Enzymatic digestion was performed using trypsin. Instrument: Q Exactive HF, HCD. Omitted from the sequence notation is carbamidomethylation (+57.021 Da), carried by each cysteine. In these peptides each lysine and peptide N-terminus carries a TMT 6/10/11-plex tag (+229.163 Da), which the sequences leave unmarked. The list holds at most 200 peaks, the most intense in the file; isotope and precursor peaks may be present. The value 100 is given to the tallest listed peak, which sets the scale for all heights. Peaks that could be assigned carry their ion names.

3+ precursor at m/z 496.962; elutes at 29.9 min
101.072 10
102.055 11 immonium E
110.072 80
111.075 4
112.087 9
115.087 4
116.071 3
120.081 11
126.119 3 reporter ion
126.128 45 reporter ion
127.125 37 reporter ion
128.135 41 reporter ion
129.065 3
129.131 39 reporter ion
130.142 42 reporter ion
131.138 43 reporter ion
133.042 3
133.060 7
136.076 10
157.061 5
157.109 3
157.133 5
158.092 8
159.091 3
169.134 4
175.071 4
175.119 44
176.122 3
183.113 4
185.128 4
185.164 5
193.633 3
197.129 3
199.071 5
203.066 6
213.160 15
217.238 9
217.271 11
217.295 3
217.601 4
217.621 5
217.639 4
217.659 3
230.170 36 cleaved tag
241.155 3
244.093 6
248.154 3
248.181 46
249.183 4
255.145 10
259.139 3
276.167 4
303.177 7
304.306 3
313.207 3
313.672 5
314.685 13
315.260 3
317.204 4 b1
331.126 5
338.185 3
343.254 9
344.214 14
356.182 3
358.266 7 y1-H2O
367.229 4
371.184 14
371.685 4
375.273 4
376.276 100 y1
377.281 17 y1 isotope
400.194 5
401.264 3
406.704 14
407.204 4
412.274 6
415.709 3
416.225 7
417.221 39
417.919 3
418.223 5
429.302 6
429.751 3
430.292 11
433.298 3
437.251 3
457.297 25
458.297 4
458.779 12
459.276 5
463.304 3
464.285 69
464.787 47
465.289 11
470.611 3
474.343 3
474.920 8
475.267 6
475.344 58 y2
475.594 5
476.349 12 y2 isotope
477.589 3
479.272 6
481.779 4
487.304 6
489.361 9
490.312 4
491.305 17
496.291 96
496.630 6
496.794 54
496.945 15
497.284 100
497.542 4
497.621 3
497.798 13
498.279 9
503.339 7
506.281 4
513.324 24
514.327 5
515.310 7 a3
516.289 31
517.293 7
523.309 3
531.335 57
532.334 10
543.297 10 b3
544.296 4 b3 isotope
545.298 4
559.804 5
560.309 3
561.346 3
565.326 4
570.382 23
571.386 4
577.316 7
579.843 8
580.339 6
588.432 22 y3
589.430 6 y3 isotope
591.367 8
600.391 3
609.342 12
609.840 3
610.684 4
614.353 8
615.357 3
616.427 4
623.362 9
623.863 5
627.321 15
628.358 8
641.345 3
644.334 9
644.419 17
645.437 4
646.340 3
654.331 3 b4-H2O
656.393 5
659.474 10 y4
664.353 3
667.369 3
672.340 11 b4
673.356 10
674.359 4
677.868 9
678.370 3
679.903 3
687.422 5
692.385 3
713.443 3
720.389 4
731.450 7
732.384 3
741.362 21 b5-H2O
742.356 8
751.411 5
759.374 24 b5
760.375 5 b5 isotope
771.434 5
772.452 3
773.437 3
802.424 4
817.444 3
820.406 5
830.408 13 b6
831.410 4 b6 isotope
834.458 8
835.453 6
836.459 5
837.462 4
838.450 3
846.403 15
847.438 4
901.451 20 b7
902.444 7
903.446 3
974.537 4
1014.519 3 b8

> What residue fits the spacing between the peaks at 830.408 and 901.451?
The difference is 71.043, which corresponds to alanine (A), residue mass 71.037.

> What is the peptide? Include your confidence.
SPEESAALVK (very strong)

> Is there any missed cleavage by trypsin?
No.

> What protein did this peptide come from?
Geranylgeranyl transferase type-2 subunit alpha (Rabggta, Q08602), residues 81 to 90.